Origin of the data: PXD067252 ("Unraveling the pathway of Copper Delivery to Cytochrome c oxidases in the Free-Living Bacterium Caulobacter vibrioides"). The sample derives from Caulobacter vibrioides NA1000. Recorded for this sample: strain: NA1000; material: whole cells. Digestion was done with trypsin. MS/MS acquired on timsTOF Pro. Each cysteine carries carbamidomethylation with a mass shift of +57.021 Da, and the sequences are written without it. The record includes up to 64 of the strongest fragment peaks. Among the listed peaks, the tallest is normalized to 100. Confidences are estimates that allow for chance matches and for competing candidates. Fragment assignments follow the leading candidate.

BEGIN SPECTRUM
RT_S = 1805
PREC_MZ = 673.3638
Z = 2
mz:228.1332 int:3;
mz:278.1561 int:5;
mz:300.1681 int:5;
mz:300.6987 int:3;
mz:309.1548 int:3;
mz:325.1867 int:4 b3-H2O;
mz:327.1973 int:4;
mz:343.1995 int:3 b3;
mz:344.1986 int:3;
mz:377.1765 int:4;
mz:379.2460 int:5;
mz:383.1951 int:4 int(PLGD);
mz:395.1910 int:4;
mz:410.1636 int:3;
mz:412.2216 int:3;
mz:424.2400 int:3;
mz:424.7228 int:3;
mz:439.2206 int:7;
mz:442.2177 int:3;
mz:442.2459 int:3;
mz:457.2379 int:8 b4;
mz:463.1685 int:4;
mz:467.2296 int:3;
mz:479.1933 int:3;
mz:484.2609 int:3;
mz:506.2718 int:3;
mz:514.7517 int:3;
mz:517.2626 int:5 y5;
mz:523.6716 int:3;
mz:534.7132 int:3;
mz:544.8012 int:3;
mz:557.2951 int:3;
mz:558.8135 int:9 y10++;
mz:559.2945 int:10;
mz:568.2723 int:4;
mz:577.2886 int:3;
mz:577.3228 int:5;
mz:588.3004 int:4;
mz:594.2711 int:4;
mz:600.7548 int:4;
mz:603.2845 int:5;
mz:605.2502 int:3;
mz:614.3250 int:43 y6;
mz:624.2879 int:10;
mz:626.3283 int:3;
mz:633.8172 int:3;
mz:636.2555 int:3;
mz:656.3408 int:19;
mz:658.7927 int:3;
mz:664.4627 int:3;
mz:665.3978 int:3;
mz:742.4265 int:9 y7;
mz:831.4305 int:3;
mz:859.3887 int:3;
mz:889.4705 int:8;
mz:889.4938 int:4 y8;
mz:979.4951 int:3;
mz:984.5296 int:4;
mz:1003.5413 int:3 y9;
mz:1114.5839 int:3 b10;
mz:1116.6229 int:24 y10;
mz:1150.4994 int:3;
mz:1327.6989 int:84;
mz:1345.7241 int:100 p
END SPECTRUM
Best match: QTLNFKPLGDGR
Posterior probability: 0.99
PTMs: none; Molecular formula: C59H96N18O18; Calculated monoisotopic mass: 1344.7150 Da; Explained intensity: 43%; Backbone bonds with an ion: 7 of 11; Stretches of unproven order: Q1-T2, L8-D10, G11-R12